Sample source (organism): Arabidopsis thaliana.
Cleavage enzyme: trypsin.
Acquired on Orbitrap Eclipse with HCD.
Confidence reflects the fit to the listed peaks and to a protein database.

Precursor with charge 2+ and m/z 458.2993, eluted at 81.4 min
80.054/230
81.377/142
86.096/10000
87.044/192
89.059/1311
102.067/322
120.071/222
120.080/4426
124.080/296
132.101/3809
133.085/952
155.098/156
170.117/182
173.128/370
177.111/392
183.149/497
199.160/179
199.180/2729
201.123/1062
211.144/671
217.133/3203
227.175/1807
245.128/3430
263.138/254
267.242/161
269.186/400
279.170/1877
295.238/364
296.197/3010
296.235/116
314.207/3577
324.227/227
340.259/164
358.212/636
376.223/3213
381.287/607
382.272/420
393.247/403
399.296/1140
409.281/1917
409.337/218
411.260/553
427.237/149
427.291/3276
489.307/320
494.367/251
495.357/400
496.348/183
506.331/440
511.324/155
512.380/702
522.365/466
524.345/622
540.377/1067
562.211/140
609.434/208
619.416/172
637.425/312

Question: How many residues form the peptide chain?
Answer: Its length is 8 residues.

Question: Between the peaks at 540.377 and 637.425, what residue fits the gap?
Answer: For a gap of 97.048, the match is proline (P), with residue mass 97.053.

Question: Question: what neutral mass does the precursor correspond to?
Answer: 914.584 Da, from (m/z − 1.00728) × 2.

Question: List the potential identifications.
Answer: {"ILSLLPFL": "confident, 99%"}

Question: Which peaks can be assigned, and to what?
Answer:
86.096  L/I immonium
120.080  F immonium
132.101  y1
314.207  b3
245.128  internal PF
427.291  b4
376.223  y3
217.133  internal PF-CO
296.197  b3-H2O
199.180  a2
409.281  b4-H2O
279.170  y2
227.175  b2
399.296  a4
540.377  b5
201.123  internal LS
512.380  a5
211.144  internal LP
358.212  y3-H2O
411.260  internal SLLP
183.149  internal LP-CO
522.365  b5-H2O
173.128  internal LS-CO
489.307  y4
637.425  b6
324.227  internal LLP
609.434  a6
619.416  b6-H2O

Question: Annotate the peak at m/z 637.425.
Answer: m/z: 637.425 | Ion: b6 | Description: the first 6 residues (ILSLLP), charge 1+

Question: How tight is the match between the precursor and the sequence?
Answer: The expected m/z is 458.2993, making the error 0.0 ppm.

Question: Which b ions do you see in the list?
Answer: b2, b3, b4, b5 and b6.

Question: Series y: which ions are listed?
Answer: y1, y2, y3 and y4.